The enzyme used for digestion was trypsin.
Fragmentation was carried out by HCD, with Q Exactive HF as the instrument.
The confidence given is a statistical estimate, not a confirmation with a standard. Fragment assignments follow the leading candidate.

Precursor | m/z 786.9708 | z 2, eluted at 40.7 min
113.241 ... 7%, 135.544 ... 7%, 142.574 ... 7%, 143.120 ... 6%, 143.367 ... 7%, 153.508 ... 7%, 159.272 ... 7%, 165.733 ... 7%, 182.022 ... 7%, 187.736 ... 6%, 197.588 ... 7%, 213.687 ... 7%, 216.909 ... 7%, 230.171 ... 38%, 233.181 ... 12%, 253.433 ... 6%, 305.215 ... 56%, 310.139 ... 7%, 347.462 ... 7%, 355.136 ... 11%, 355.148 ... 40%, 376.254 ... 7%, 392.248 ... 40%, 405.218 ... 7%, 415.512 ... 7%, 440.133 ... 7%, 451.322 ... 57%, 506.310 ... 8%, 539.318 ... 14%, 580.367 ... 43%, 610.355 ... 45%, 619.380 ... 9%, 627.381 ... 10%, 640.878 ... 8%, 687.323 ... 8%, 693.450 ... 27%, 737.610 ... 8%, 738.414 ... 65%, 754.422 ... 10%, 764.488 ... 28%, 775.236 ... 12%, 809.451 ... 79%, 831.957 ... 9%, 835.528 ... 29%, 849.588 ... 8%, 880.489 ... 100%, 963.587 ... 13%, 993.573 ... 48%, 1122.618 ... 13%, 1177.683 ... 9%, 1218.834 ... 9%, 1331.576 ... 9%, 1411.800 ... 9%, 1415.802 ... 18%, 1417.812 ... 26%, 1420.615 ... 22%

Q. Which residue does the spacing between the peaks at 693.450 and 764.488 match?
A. That is a gap of 71.038, so it matches alanine (A) (residue mass 71.037).

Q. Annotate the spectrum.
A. y1 +K(tmtpro) at 451.322, y2 +E at 580.367, y3 +I at 693.450, y4 +A at 764.488, y5 +A at 835.528, y6 +Q at 963.587, b1 +(tmtpro)-S at 392.248, b2 +F at 539.318, b3 +A at 610.355, b4 +Q at 738.414, b5 +A at 809.451, b6 +A at 880.489, b7 +I at 993.573, b8 +E at 1122.618, whole tag at 305.215

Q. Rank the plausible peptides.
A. (tmtpro)-SFAQAAIEK(tmtpro) - 0.99

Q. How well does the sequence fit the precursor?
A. The m/z should be 786.9657 in theory, so the error is +6.5 ppm.